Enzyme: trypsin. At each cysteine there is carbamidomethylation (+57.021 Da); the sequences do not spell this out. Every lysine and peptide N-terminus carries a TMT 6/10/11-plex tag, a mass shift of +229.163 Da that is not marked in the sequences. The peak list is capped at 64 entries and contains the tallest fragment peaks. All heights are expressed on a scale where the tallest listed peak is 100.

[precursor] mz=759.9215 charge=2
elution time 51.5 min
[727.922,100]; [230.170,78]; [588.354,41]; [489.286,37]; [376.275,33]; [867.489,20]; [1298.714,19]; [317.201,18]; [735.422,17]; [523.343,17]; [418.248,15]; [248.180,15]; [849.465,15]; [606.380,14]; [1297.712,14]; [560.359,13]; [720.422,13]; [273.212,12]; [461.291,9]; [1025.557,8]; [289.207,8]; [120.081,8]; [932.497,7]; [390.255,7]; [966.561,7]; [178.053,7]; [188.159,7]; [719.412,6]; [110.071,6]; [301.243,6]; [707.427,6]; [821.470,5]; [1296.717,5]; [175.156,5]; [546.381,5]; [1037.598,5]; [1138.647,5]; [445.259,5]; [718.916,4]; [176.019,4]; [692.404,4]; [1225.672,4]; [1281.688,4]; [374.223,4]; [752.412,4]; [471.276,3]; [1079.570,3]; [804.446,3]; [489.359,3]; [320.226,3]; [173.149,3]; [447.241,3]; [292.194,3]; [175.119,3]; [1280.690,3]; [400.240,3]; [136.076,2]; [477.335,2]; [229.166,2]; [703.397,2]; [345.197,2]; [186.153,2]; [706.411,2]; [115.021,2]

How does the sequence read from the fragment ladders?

Neutral precursor mass: 1517.828 Da, from m/z 759.9215 at charge 2+.

b series, N-terminal residue first, counted from a proton (1.007):
b1 317.201: +316.194 = S with the terminal +229.16
b2 418.248: +101.047 = T
b3 489.286: +71.038 = A
b4 588.354: +99.068 = V
b5 735.422: +147.068 = F
b6 849.465: +114.043 = N
Last b -> MH+ - H2O (whole peptide): 651.36 = an unread stretch

These singly charged ions give only part of the sequence: STAVFN[651.36 Da].

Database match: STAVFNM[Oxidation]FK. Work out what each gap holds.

651.36: M[Oxidation]FK[TMT6plex], 651.362 by calculation
Calculated mass 1517.832 Da; observed 1517.828 Da.

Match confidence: high
Explained peaks: 376.275 y1 | 523.343 y2 | 317.201 b1 | 418.248 b2 | 489.286 b3 | 588.354 b4 | 735.422 b5 | 849.465 b6 | 606.380 y3-CH4SO | 720.422 y4-CH4SO | 867.489 y5-CH4SO | 966.561 y6-CH4SO | 1037.598 y7-CH4SO | 1138.647 y8-CH4SO | 400.240 b2-H2O | 471.276 b3-H2O | 932.497 b7-CH4SO | 1079.570 b8-CH4SO | 289.207 a1 | 390.255 a2 | 461.291 a3 | 560.359 a4 | 707.427 a5 | 821.470 a6 | 727.922 p-CH4SO++ | 120.081 Imm-F | 230.170 cleaved tag